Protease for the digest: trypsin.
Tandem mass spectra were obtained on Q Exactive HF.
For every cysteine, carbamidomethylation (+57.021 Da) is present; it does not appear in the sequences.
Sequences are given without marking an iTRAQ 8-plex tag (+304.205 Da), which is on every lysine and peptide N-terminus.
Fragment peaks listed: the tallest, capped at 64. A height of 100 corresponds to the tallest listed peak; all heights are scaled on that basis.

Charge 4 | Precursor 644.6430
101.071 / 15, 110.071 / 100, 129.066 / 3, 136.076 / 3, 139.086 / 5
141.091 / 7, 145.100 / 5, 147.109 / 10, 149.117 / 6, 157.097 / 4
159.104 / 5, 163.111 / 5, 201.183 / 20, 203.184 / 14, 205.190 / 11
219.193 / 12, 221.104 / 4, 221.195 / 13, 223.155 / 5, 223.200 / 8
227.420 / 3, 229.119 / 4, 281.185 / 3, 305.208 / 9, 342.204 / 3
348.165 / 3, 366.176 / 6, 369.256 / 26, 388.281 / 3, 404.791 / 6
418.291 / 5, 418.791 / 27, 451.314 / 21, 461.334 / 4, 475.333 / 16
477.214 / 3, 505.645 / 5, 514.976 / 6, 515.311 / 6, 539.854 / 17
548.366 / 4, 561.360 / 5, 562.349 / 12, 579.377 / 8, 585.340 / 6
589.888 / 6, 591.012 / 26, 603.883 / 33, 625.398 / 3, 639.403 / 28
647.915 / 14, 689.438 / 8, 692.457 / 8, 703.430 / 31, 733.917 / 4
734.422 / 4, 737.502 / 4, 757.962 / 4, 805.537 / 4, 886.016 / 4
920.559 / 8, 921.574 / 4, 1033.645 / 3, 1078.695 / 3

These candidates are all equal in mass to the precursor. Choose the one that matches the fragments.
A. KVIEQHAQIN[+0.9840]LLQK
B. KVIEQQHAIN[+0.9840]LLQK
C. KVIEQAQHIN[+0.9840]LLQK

Select C (KVIEQAQHIN[+0.9840]LLQK).

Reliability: 99%
Fragment ions: Imm-Q (101.071) | Imm-H (110.071) | intact tag (305.208) | HIN[+0.9840] internal (366.176) | b1^2 (369.256) | b2^2 (418.791) | y1 (451.314) | b3^2 (475.333) | b8^3 (514.976) | b8^3 M+1 (515.311) | b4^2 (539.854) | y2-H2O (561.360) | y2-NH3 (562.349) | y2 (579.377) | b10^3 (591.012) | b5^2 (603.883) | b6^2 (639.403) | y3 (692.457) | b7^2 (703.430) | b1 (737.502) | y4 (805.537) | b10^2 (886.016) | y5 (920.559) | y6 (1033.645) | b4 (1078.695)